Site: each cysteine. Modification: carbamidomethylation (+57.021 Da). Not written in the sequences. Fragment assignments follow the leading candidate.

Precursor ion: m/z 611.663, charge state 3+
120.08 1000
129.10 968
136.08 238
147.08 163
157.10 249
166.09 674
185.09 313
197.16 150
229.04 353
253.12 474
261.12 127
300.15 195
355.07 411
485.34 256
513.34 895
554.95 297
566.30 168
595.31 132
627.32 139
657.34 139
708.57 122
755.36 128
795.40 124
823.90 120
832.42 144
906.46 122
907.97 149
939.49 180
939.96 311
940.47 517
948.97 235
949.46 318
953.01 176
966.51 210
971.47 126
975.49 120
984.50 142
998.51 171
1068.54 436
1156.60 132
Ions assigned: 120.08 = imm. F, 136.08 = imm. Y, 166.09 = y1, 253.12 = y2, 485.34 = a5, 513.34 = b5, 566.30 = PPEGGK internal, 755.36 = y6, 940.47 = y8
Rank 1: KLSALPPEGGKPYLESF
ID confidence: good, 90%
Modifications: none | Molecular formula: C86H133N19O25 | Share of listed intensity explained: 38% | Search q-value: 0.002 | Protein match: Reticulon-4 (RTN4, Q9NQC3) | Protein's organism: Homo sapiens | Precursor neutral mass: 1831.967 Da | Order not fixed by the main ion series: K1-L5, P6-G9, G10-K11, P12-E15

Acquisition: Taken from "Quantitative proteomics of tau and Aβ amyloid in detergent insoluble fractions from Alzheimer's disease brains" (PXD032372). The sample analysed here came from Homo sapiens. Sample conditions: material: frontal cortex; clinical group: Alzheimer's disease. The digestion used Lys-N. The measurements used Orbitrap Eclipse as the mass spectrometer and HCD for fragmentation.